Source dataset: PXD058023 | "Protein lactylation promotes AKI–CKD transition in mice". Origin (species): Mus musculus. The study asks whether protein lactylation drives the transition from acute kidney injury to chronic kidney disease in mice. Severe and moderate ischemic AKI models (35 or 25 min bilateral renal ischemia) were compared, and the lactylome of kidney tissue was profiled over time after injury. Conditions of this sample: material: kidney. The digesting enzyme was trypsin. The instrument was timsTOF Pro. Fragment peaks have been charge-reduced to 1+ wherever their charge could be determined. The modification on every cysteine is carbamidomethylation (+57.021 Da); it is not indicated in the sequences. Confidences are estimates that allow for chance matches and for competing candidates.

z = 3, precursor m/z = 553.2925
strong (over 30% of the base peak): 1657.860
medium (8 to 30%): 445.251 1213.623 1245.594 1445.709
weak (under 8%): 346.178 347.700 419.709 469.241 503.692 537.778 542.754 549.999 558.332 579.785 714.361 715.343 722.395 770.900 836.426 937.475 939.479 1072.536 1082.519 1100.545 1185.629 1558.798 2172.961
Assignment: VLK[+72.0211]SHGQDYLVGNR [75%]
Observed mass: 1656.856 Da
Explained peaks:
347.700: b(6)++
445.251: y(4)
469.241: b(8)++
558.332: y(5)
579.785: y(10)++
714.361: y(12)-H2O++
770.900: y(13)-H2O++
836.426: y(7)
937.475: b(8)
1072.536: a(9)
1082.519: b(9)-H2O
1100.545: b(9)
1185.629: a(10)
1213.623: b(10)
1245.594: y(11)
1445.709: y(12)
1558.798: y(13)
1657.860: p